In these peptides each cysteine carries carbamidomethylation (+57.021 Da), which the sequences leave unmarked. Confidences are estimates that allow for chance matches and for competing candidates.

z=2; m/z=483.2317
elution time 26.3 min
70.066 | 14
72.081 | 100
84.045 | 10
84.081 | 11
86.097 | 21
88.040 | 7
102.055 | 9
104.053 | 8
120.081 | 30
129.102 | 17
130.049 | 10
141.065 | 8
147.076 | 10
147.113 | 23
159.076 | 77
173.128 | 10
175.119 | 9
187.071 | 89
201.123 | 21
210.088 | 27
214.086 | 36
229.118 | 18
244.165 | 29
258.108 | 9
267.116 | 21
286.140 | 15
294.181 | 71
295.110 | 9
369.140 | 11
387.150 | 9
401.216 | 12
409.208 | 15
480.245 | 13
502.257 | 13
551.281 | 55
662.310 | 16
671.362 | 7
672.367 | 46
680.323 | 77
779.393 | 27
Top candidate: DAVEAADFK (0.99)
Modifications: none | Chemical formula: C42H64N10O16 | Monoisotopic mass: 964.4502 Da | Precursor error: -1.4 ppm | Share of listed intensity explained: 71% | Bonds covered: 7 of 8 | Protein: Leucyl aminopeptidase LAP (LAP, S8GHV2) | Location: 309-317 | Neutral mass: 964.449 Da | Stretches of unproven order: D1-A2
Explained peaks:
  147.113 y1
  294.181 y2
  409.208 y3
  480.245 y4
  551.281 y5
  680.323 y6
  779.393 y7
  187.071 b2
  286.140 b3
  129.102 y1-H2O
  662.310 y6-H2O
  88.040 a1
  159.076 a2
  201.123 int(VE-CO)
  229.118 int(VE)
  258.108 int(AAD)
  387.150 int(EAAD)
  72.081 Imm-V
  84.045 Imm-E-H2O
  84.081 Imm-K-NH3
  102.055 Imm-E
  120.081 Imm-F

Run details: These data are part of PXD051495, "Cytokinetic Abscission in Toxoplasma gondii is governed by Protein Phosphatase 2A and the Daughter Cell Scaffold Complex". The sample was prepared from Toxoplasma gondii. The study characterizes a predicted protein phosphatase 2A complex (PP2A-2) and Daughter Cell Scaffold proteins needed for cytokinetic abscission in Toxoplasma gondii tachyzoites. Co-immunoprecipitation of epitope-tagged PP2A-A2 (myc) and PP2A-C2 (Ty) from conditional knockdown strains, with the parental DiCre strain as control, was analysed by mass spectrometry to find interacting partners, in one biological replicate; the soluble input fraction was also analysed. Digestion: trypsin. The instrument was Q Exactive HF.